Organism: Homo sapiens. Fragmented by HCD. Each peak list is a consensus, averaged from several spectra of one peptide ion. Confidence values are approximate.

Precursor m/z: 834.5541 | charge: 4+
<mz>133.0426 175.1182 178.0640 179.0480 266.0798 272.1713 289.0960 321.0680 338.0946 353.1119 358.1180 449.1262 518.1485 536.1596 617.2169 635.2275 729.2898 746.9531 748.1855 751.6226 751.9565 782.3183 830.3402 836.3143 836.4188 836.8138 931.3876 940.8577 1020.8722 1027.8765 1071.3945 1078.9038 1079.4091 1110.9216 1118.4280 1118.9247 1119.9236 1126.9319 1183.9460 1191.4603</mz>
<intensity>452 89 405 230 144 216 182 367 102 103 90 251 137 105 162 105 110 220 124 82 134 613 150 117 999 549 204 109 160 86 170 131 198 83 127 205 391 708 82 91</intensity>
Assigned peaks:
133.0426,a1
175.1182,y1
272.1713,y2
321.0680,b2
449.1262,b3
518.1485,b4-18
536.1596,b4
617.2169,b5-18
635.2275,b5
729.2898,y5
751.6226,y17^3
751.9565,y17^3 isotope
830.3402,y6
931.3876,y7
1027.8765,y15^2
1118.4280,y17-17^2
1118.9247,y17-17^2 isotope
1126.9319,y17^2
Sequences that fit:
1. C(cam)C(cam)QSVC(cam)C(cam)QPTC(cam)C(cam)RPTC(cam)C(cam)ETTC(cam)C(cam)HPR | fairly confident, 90%
Modifications: carbamidomethylation on C1, carbamidomethylation on C2, carbamidomethylation on C6, carbamidomethylation on C7, carbamidomethylation on C11, carbamidomethylation on C12, carbamidomethylation on C16, carbamidomethylation on C17, carbamidomethylation on C21 and carbamidomethylation on C22
Elemental formula: C122H199N45O45S10
Bonds covered: 11 of 24